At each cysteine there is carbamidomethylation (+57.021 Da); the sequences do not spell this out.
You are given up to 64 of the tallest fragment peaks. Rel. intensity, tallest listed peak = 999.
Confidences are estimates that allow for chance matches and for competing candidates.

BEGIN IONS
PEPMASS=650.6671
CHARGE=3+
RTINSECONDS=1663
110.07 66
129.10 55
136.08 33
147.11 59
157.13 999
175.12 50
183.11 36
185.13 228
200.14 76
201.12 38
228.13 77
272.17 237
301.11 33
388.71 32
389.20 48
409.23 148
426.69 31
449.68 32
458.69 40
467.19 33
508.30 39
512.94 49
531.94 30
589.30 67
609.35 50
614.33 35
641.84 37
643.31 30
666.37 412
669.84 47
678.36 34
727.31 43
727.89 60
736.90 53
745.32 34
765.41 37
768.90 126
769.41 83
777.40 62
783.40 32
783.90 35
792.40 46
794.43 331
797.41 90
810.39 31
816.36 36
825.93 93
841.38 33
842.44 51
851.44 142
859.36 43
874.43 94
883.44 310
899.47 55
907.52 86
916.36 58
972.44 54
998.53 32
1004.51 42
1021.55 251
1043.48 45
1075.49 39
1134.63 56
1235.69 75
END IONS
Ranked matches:
* AIN(+0.98)GGPGM(+15.99)TINIQGTVHPR 60%
* AIN(+0.98)GGP(+15.99)GMTINIQGTVHPR 40%
Same sequence; the site is what is uncertain.
Identified fragments for the first candidate: 110.07 = H immonium, 157.13 = a2, 175.12 = y1, 183.11 = int(TV-H2O), 185.13 = b2, 200.14 = int(IN-CO), 201.12 = int(TV), 228.13 = int(IN), 272.17 = y2, 388.71 = y7-H2O²⁺, 389.20 = y7-NH3²⁺, 409.23 = y3, 508.30 = y4, 609.35 = y5, 666.37 = y6, 736.90 = y14-CH4SO²⁺, 768.90 = y14²⁺, 777.40 = y7-NH3, 794.43 = y7, 797.41 = y15²⁺, 816.36 = b9, 825.93 = y16²⁺, 851.44 = y17-CH4SO²⁺, 874.43 = y17-H2O²⁺, 883.44 = y17²⁺, 907.52 = y8, 1021.55 = y9, 1043.48 = b11, 1134.63 = y10, 1235.69 = y11

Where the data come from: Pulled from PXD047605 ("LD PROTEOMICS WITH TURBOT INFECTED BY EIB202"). The origin of the sample is Scophthalmus maximus. Experimental condition: material: liver lipid droplets; time: 48 hours post-injection; treatment: PBS injection (control). Protease for the digest: trypsin. The measurements used Q Exactive HF as the mass spectrometer and HCD for fragmentation.